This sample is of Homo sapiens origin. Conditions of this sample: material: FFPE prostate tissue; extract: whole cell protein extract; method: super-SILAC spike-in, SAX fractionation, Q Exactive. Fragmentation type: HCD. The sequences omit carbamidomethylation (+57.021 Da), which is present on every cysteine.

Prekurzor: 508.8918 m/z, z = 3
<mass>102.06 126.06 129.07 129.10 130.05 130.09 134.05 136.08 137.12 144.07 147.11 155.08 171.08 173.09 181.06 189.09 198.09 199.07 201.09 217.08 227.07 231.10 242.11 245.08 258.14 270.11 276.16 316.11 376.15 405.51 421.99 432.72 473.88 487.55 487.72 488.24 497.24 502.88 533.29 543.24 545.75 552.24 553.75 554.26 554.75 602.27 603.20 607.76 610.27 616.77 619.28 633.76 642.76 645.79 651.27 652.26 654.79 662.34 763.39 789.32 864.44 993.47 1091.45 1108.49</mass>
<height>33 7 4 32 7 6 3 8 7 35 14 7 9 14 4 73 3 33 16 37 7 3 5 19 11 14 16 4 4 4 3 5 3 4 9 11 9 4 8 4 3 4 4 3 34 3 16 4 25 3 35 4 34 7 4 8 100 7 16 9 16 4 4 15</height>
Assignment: DTAEN[Deamidated]ETTEKEEK, almost certain
Formula: C60H97N15O31 | Calculated mass: 1523.6475 Da | Mass error: +4.0 ppm | Protein match: Caldesmon (CALD1, Q05682) | Residues: 140-152 | Taxon: Homo sapiens
Fragment matches: 102.06 = immonium E; 129.10 = y1-H2O; 130.09 = y1-NH3; 147.11 = y1; 155.08 = int. TA-H2O; 173.09 = int. TA; 189.09 = a2; 199.07 = b2-H2O; 201.09 = int. AE; 217.08 = b2; 227.07 = int. EN[Deamidated]-H2O; 231.10 = int. ET; 245.08 = int. EN[Deamidated]; 258.14 = y2-H2O; 270.11 = b3-H2O; 276.16 = y2; 316.11 = int. AEN[Deamidated]; 432.72 = y7 2+; 488.24 = y8-H2O 2+; 497.24 = y8 2+; 502.88 = prec-H2O 3+; 533.29 = y4; 545.75 = y9-H2O 2+; 554.75 = y9 2+; 610.27 = y10-H2O 2+; 619.28 = y10 2+; 645.79 = y11-H2O 2+; 654.79 = y11 2+; 662.34 = y5; 763.39 = y6; 864.44 = y7; 993.47 = y8; 1108.49 = y9